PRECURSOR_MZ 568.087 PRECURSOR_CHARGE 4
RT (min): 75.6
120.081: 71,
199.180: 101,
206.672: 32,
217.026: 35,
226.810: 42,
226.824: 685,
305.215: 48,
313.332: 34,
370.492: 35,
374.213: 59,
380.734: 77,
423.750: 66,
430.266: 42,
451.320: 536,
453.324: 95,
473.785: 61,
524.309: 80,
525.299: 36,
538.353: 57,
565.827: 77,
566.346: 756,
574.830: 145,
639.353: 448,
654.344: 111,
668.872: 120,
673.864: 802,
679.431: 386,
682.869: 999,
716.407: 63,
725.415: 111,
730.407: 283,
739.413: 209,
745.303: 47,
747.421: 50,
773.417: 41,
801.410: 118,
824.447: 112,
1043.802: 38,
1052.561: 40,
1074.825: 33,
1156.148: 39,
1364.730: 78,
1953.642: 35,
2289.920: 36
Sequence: (+304.21)-ARLDVSTTESLLIDK(+304.21), probability 0.99
Molecular formula: C87[13C]14H175N21[15N]4O32 | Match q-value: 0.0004 | Order not fixed by the main ion series: A1-D4
Peak assignments: {"451.320": "y1", "566.346": "y2", "679.431": "y3", "380.734": "b4^2", "430.266": "b5^2", "473.785": "b6^2", "524.309": "b7^2", "574.830": "b8^2", "639.353": "b9^2", "1364.730": "b10", "682.869": "b10^2", "739.413": "b11^2", "565.827": "b8-H2O^2", "673.864": "b10-H2O^2", "730.407": "b11-H2O^2", "305.215": "tag ion"}

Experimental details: Digestion of the proteins employed trypsin. Mass spectrometer: Orbitrap Fusion Lumos.